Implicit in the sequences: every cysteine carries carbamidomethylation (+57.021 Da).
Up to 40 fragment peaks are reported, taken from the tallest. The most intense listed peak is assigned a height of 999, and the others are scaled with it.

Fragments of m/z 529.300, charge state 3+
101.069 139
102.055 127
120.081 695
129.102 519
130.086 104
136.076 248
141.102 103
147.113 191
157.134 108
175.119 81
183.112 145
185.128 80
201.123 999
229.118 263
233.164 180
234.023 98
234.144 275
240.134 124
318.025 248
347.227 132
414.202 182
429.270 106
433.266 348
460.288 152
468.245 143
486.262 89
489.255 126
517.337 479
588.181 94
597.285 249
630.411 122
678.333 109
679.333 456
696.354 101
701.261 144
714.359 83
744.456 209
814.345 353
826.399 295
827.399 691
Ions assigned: 147.113 = y1, 234.144 = y2, 347.227 = y3, 517.337 = y5, 630.411 = y6, 744.456 = y7, 486.262 = b4, 714.359 = b6, 129.102 = y1-H2O, 130.086 = y1-NH3, 468.245 = b4-H2O, 597.285 = b5-H2O, 696.354 = b6-H2O, 102.055 = a1, 101.069 = imm. Q
Proposed peptides:
1. ELKDEVQNIGLISK, probability 0.99
Monoisotopic mass: 1584.8723 Da
Protein match: Laminin subunit gamma-1 (LanB2, P15215)
Protein's organism: Drosophila melanogaster
Order not fixed by the main ion series: E1-D4, E5-V6, G10-L11

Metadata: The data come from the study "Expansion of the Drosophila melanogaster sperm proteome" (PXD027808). Material from Drosophila melanogaster was analysed. Sample details: strain: w1118; material: sperm from seminal vesicles; time: 7 days old; medium: cornmeal medium. Protease: trypsin. These spectra were measured on Q Exactive.